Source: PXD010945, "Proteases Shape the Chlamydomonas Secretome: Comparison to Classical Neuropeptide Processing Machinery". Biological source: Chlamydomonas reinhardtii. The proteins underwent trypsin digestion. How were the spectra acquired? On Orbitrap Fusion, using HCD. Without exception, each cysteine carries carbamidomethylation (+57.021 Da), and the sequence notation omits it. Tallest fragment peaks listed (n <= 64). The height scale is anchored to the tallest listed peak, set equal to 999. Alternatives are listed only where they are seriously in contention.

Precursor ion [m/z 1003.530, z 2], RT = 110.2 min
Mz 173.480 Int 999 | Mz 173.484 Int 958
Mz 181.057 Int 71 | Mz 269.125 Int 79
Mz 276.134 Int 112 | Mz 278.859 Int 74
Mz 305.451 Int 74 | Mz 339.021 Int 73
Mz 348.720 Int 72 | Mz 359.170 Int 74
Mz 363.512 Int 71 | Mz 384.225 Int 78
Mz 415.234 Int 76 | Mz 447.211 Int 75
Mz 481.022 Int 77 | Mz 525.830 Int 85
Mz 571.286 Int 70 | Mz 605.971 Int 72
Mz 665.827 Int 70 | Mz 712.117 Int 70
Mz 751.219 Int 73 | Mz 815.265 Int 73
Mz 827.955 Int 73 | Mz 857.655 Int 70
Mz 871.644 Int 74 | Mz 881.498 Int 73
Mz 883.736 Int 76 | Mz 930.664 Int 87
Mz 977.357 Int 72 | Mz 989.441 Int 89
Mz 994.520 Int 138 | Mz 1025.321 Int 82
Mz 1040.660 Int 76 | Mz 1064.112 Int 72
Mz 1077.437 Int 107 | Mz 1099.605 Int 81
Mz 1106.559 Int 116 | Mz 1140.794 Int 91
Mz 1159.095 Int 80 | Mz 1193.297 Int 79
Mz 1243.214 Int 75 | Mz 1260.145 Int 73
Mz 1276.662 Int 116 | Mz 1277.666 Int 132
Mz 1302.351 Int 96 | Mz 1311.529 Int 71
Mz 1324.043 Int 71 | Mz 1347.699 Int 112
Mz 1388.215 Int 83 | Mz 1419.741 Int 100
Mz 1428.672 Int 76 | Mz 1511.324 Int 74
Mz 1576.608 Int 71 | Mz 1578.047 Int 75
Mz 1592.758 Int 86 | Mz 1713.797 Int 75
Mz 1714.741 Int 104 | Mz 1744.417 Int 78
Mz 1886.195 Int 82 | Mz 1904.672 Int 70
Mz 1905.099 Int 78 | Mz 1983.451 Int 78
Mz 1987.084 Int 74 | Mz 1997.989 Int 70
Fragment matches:
m/z 571.286: b6-NH3+
m/z 994.520: p-H2O++
m/z 1106.559: y9+
m/z 1276.662: y11+
m/z 1277.666: y11+ iso1
m/z 1347.699: y12+
Rank 1: QAGFLAAAGLYALQNNVER - 0.60
Neutral mass: 2005.045 Da